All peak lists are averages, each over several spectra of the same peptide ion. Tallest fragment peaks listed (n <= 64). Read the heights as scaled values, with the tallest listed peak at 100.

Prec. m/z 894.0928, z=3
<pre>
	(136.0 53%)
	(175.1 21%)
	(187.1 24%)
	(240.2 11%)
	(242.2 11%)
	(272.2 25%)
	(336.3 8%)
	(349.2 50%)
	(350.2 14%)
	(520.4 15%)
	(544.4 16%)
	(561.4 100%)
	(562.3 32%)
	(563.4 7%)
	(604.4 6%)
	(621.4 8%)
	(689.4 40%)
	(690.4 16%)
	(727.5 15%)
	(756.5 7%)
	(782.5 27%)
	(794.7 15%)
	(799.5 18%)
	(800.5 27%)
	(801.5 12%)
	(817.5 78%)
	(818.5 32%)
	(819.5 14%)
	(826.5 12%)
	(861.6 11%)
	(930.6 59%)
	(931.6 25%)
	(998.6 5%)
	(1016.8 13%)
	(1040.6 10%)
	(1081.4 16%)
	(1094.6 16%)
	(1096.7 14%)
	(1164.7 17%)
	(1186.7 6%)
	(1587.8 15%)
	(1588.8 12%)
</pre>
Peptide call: GYWIELVSTHDTNAYIQQPDSSR
Estimated probability: 99%
Chemical formula: C118H174N32O40
Residues the ladder does not order: G1-I4, L6-V7, S8-H10, D11-N13, P19-D20
Assignments: 136.0 immonium Y, 175.1 y1, 336.3 y6-H2O++, 349.2 y3, 350.2 y3 isotope, 520.4 b4, 544.4 y5-NH3, 561.4 y5, 562.3 y5 isotope, 621.4 a5, 689.4 y6, 794.7 b14++, 799.5 y7-H2O, 800.5 y7-NH3, 801.5 y7-NH3 isotope, 817.5 y7, 818.5 y7 isotope, 861.6 b7, 930.6 y8, 931.6 y8 isotope, 1016.8 y18++, 1081.4 y19++, 1164.7 y10, 1186.7 b10, 1587.8 b14, 1588.8 b14 isotope

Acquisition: The biological source of the sample is Zea mays. Fragmented by HCD. Fragment m/z values are accurate only to about 0.5.